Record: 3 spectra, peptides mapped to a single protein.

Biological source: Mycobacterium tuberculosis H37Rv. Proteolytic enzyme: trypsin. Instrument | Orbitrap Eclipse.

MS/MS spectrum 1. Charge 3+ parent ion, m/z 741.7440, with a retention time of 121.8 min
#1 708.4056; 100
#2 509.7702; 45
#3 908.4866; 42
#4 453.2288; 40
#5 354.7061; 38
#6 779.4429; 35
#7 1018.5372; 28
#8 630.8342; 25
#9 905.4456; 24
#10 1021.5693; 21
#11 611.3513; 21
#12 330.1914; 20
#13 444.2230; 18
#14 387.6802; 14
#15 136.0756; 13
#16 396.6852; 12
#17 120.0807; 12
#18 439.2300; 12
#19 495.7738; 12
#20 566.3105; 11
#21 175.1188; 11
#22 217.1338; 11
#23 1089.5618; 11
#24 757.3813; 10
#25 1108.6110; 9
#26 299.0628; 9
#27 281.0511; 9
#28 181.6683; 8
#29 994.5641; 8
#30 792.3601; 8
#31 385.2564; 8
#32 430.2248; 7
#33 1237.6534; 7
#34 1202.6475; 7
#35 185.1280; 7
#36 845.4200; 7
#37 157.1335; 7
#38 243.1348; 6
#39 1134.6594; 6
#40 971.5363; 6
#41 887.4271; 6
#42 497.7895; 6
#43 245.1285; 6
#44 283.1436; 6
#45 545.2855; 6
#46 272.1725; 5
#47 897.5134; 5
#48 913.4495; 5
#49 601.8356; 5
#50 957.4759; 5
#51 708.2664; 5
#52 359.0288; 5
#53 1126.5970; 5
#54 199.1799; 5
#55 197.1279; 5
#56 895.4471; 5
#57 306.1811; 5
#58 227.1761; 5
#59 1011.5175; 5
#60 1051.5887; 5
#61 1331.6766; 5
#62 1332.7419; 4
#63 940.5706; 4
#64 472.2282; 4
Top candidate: LAPPSSHQGTIIIEAPPELPR (99%)
Fragment annotation: 157.13 [a2], 175.12 [y1], 185.13 [b2], 199.18 [internal II-CO], 227.18 [internal II], 243.13 [internal IE], 272.17 [y2], 306.18 [y5²⁺], 354.71 [y6²⁺], 385.26 [y3], 545.29 [b11²⁺], 601.84 [b12²⁺], 611.35 [y5], 708.41 [y6], 779.44 [y7], 908.49 [y8], 971.54 [y18²⁺], 1021.57 [y9], 1089.56 [b11], 1134.66 [y10], 1202.65 [b12]

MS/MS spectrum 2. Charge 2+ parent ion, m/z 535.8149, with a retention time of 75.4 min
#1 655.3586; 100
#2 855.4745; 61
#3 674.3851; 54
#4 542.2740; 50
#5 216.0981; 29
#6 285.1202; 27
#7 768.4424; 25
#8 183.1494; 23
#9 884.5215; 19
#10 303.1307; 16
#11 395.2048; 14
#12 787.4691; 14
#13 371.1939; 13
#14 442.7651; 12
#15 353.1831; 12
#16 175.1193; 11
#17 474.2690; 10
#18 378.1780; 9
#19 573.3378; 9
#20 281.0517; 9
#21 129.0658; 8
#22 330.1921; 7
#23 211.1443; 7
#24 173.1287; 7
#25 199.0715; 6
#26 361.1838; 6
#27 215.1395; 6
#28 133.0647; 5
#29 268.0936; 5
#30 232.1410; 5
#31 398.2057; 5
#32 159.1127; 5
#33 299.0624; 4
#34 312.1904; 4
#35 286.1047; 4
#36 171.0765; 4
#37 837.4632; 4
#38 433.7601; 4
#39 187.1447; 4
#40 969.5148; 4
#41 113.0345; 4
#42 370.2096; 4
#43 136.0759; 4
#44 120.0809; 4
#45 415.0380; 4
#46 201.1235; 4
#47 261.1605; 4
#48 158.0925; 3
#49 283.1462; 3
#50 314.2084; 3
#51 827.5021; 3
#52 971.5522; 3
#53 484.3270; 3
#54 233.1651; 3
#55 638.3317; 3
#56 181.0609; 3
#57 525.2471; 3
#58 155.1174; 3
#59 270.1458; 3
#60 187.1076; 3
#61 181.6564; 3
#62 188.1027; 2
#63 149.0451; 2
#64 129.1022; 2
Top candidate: VSPITVLGER (99%)
Fragment annotation: 158.09 [y1-NH3], 159.11 [a2], 175.12 [y1], 187.11 [b2], 312.19 [internal PIT], 314.21 [internal ITV], 361.18 [y3], 433.76 [y8-H2O²⁺], 442.77 [y8²⁺], 474.27 [y4], 573.34 [y5], 674.39 [y6], 787.47 [y7], 884.52 [y8], 971.55 [y9]

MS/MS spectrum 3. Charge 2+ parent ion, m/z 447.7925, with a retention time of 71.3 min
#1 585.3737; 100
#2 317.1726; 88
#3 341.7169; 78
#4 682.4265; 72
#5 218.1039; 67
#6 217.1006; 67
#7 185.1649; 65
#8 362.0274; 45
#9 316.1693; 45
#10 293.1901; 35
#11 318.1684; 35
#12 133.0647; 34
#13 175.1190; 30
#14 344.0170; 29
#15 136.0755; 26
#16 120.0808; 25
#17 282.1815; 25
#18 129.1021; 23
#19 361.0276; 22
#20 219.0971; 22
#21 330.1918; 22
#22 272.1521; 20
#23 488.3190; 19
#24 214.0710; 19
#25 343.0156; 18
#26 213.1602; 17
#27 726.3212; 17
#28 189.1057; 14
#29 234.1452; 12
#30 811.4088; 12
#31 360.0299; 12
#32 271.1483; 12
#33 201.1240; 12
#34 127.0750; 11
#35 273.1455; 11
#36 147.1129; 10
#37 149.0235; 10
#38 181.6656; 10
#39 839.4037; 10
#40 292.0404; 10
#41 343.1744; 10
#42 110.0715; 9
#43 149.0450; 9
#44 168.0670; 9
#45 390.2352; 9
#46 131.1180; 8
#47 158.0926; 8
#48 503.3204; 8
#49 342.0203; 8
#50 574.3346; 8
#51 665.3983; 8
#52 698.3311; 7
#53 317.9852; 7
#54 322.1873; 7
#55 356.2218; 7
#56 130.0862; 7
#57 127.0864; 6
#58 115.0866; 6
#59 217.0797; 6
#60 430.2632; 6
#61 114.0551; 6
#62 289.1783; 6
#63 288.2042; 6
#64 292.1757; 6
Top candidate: VIPPSLLR (99%)
Fragment annotation: 158.09 [y1-NH3], 175.12 [y1], 185.16 [a2], 213.16 [b2], 288.20 [y2], 293.19 [y5²⁺], 341.72 [y6²⁺], 488.32 [y4], 585.37 [y5], 665.40 [y6-NH3], 682.43 [y6]
Looks chimeric with: ARDYYGLLGVSK (3+), giving 147.11 [y1], 234.15 [y2], 343.17 [b3], 390.24 [y4], 503.32 [y5], 726.32 [b6], 839.40 [b7]

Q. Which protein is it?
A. ESX-3 secretion system protein EccC3 (eccC3, P9WNA9).

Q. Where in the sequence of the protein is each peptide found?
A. LAPPSSHQGTIIIEAPPELPR (12-32), VIPPSLLR (33-40), VSPITVLGER (212-221).

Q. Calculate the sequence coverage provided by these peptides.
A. They cover 39 of 1330 residues (3%).